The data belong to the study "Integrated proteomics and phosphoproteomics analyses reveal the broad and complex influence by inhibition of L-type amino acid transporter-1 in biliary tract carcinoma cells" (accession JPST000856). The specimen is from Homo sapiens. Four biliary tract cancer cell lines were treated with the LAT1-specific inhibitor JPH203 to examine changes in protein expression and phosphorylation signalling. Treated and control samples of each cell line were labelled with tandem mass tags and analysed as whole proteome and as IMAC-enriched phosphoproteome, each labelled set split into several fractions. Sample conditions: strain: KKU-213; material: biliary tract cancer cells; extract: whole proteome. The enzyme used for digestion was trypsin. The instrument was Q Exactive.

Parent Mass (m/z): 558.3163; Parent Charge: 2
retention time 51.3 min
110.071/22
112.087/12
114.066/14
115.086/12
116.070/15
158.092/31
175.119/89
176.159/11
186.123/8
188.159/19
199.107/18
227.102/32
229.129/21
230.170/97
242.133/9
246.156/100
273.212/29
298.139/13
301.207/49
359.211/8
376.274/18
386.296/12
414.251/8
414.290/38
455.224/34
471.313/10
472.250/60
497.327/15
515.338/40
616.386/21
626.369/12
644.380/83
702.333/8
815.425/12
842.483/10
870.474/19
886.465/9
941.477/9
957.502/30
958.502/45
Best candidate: (+229.16)-ALTEPEAR, almost certain, 99%
Modifications: a TMT 6/10/11-plex tag on the N-terminus | Elemental formula: C45[13C]4H83N12[15N]O16 | Theoretical neutral mass: 1114.6185 Da | Mass error: -0.4 ppm | Cleavages seen: 6 of 7 | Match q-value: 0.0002 | Source protein: Serine/threonine-protein kinase PLK1 (PLK1, P53350)
Assigned peaks:
| m/z | ion |
|---|---|
| 246.156 | y2 |
| 230.170 | cleaved tag |
| 175.119 | y1 |
| 644.380 | b4 |
| 472.250 | y4 |
| 301.207 | b1 |
| 515.338 | b3 |
| 414.290 | b2 |
| 455.224 | y4-NH3 |
| 227.102 | internal EP |
| 158.092 | y1-NH3 |
| 273.212 | a1 |
| 616.386 | a4 |
| 229.129 | y2-NH3 |
| 870.474 | b6 |
| 199.107 | internal EP-CO |
| 497.327 | b3-H2O |
| 298.139 | internal PEA |
| 112.087 | imm R-NH3 |
| 626.369 | b4-H2O |
| 815.425 | y7 |
| 386.296 | a2 |
| 842.483 | a6 |
| 702.333 | y6 |